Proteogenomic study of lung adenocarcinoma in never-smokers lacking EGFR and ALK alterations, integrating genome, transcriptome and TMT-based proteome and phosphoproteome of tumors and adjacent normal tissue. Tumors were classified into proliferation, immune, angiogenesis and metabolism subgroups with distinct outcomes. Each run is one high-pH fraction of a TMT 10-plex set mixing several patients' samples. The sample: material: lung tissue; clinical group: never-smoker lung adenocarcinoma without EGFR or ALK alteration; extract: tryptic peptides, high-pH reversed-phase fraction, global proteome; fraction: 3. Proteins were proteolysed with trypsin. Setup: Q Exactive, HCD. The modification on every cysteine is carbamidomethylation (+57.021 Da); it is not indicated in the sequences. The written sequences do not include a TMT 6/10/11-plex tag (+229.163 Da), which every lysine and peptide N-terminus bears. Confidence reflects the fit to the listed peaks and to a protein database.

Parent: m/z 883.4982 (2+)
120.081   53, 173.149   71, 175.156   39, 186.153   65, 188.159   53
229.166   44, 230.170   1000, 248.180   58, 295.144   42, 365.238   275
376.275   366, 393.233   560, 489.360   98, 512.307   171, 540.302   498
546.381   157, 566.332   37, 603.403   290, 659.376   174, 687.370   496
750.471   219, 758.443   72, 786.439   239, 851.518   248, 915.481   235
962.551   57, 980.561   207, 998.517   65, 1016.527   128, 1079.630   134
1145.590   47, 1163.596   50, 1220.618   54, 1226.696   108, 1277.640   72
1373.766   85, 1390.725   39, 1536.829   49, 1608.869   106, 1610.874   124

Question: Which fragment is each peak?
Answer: 230.17 is cleaved tag | 393.23 is b1 | 540.30 is b2 | 687.37 is b3 | 376.28 is y1 | 603.40 is y4 | 365.24 is a1 | 851.52 is y6 | 786.44 is b4 | 915.48 is b5 | 750.47 is y5 | 980.56 is y7 | 659.38 is a3 | 512.31 is a2 | 546.38 is y3 | 1079.63 is y8 | 1016.53 is b6 | 1226.70 is y9 | 489.36 is y2 | 1373.77 is y10 | 1277.64 is b9 | 758.44 is a4 | 998.52 is b6-H2O | 962.55 is y7-H2O | 1220.62 is b8 | 120.08 is immonium F | 1163.60 is b7 | 1145.59 is b7-H2O | 295.14 is int(FF) | 1390.73 is b10

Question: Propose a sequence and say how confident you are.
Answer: YFFVETFGGLK
ID confidence: 0.99

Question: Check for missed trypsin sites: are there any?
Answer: None were missed.